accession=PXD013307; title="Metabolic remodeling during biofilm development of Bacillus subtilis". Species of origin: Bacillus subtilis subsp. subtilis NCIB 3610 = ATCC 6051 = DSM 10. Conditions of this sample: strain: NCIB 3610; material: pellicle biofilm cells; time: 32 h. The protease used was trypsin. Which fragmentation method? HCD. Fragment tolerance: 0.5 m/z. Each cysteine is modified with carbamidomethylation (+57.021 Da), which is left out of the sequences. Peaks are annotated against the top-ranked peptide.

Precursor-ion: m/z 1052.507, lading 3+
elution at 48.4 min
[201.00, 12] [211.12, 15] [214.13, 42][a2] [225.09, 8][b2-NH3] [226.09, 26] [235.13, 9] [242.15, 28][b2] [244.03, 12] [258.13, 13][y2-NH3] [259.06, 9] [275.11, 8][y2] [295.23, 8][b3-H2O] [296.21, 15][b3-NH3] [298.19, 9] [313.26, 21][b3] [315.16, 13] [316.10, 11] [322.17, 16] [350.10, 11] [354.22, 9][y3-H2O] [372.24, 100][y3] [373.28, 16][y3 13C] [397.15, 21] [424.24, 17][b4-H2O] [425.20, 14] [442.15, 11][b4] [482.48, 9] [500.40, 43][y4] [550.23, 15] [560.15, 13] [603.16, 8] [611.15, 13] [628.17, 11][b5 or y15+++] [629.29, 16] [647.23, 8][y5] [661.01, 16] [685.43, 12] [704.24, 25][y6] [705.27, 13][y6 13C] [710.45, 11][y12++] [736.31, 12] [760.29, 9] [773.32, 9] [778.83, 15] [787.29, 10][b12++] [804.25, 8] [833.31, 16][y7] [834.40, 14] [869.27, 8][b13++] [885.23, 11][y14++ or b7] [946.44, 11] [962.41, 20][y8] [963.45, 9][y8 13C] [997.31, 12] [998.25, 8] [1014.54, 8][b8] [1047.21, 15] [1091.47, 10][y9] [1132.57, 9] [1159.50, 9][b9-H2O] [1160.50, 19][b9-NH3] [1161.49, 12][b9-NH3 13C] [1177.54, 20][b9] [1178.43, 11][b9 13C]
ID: QLAEWKEEYPLWYVDNEEEGFKPQK
Estimated confidence: firm
PTMs: none
Formula: C147H207N33O45
Monoisotopic mass: 3154.4924 Da
Matched intensity: 59%
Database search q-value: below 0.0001
Protein: Acetolactate synthase large subunit (ilvB, P37251)
Precursor neutral mass: 3154.499 Da
Order taken from the database: Q1-L2, W5-E8, P10-W12, V14-N16, Q24-K25